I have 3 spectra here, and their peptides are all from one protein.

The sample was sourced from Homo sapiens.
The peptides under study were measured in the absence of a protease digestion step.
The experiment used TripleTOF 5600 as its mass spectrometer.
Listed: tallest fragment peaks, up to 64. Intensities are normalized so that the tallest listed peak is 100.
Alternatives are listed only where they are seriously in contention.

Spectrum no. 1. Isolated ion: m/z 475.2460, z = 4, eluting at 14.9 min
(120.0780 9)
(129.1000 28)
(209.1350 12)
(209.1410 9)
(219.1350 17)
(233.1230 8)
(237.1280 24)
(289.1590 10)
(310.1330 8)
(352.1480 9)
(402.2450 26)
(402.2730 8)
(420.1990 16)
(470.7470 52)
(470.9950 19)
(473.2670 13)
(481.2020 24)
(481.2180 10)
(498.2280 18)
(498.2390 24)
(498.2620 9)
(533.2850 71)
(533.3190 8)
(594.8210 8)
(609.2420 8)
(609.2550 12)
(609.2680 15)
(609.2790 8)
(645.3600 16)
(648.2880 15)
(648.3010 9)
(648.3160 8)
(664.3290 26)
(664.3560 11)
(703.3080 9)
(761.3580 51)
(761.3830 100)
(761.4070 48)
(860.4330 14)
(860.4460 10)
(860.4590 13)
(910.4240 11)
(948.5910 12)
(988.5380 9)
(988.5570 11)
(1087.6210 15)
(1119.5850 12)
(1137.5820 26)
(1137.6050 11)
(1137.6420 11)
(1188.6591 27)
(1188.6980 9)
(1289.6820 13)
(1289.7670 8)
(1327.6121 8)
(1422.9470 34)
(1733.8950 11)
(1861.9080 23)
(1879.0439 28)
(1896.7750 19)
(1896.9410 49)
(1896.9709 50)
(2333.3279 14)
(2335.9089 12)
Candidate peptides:
* HVDEQTTVKVPMMNRL - 99%
Annotation:
| m/z | ion |
|---|---|
| 761.3830 | y6 |
| 533.2850 | y4 |
| 470.7470 | parent-18^4 |
| 1188.6591 | y10 |
| 402.2450 | y3 |
| 1137.5820 | b10 |
| 664.3290 | y5 |
| 481.2020 | b4 |
| 237.1280 | b2 |
| 470.9950 | parent-17^4 |
| 645.3600 | y11^2 |
| 609.2680 | b5 |
| 1087.6210 | y9 |
| 473.2670 | y12^3 |
| 1289.6820 | y11 |
| 1119.5850 | b10-18 |
| 910.4240 | b8 |
| 860.4460 | y7 |
| 209.1410 | a2 |
| 988.5380 | y8 |
| 352.1480 | b3 |
| 594.8210 | y10^2 |

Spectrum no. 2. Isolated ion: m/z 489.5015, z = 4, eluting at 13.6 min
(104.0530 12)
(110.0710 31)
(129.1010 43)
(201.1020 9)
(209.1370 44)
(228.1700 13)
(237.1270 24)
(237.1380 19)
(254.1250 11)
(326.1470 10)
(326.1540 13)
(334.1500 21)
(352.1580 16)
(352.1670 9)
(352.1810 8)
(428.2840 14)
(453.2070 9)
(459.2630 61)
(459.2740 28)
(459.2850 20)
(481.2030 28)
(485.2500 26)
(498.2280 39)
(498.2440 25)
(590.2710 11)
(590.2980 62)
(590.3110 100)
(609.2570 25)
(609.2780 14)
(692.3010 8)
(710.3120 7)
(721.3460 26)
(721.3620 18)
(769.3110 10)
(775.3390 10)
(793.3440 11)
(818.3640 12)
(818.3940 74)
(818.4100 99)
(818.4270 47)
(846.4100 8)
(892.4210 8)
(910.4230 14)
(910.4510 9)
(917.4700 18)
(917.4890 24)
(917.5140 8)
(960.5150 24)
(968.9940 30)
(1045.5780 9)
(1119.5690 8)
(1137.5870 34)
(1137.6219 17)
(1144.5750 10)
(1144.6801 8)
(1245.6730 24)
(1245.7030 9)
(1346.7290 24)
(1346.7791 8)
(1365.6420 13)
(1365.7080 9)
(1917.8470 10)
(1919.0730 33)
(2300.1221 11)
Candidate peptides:
* HVDEQTTVKVPMMNRLG - 99%
Annotation:
| m/z | ion |
|---|---|
| 590.3110 | y5 |
| 818.3940 | y7 |
| 459.2630 | y4 |
| 209.1370 | a2 |
| 1137.5870 | b10 |
| 110.0710 | immonium H |
| 481.2030 | b4 |
| 485.2500 | parent-17^4 |
| 721.3460 | y6 |
| 609.2570 | b5 |
| 1346.7290 | y12 |
| 1245.6730 | y11 |
| 334.1500 | b3-18 |
| 237.1380 | b2 |
| 917.4700 | y8 |
| 352.1580 | b3 |
| 910.4230 | b8 |
| 428.2840 | int. TVKV |
| 228.1700 | int. VK |
| 104.0530 | immonium M |
| 793.3440 | b7-18 |
| 1045.5780 | y9 |
| 1365.7080 | b12 |
| 453.2070 | a4 |
| 892.4210 | b8-18 |
| 1119.5690 | b10-18 |
| 692.3010 | b6-18 |
| 710.3120 | b6 |

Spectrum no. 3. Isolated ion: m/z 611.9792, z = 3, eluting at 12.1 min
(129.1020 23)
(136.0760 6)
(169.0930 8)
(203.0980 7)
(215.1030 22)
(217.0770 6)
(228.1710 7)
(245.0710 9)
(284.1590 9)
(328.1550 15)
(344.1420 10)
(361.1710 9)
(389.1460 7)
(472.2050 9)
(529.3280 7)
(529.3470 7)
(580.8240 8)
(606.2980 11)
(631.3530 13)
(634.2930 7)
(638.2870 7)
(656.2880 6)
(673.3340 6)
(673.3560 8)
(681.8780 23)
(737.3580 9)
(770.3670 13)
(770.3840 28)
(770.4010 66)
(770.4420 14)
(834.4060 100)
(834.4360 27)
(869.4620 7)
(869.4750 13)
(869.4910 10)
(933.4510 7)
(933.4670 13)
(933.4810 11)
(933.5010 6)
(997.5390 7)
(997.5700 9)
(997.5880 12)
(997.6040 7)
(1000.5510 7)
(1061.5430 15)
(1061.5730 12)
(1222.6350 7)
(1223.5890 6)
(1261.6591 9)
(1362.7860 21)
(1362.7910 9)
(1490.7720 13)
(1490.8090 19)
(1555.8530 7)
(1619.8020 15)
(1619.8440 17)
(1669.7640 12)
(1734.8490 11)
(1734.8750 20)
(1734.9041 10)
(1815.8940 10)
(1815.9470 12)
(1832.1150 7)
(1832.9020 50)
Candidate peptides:
* VDEQTTVKVPMM[Oxidation]NRLG - 85%
* VDEQTTVKVPM[Oxidation]MNRLG - 10%
Annotation for the leading candidate:
| m/z | ion |
|---|---|
| 834.4060 | y7 |
| 770.4010 | y7-64 |
| 681.8780 | y12^2 |
| 215.1030 | b2 |
| 1362.7860 | y12 |
| 1619.8440 | y14 |
| 1490.7720 | y13 |
| 631.3530 | y11^2 |
| 869.4750 | y8-64 |
| 933.4670 | y8 |
| 1061.5730 | y9 |
| 1734.8490 | y15 |
| 606.2980 | y5 |
| 344.1420 | b3 |
| 737.3580 | y6 |
| 997.5700 | y9-64 |
| 1261.6591 | y11 |
| 472.2050 | b4 |
| 673.3560 | y12-17^2 |
| 580.8240 | y10^2 |
| 1000.5510 | b9 |
| 1555.8530 | y14-64 |
| 656.2880 | b6-18 |

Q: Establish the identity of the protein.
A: Alpha-1-antiproteinase (SERPINA1, P34955, Bos taurus).

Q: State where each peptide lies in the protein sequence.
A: HVDEQTTVKVPMMNRL (231-246), HVDEQTTVKVPMMNRLG (231-247), VDEQTTVKVPMMNRLG (232-247).

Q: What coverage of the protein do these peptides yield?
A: The peptides cover 17 of the 416 residues, i.e. 4%.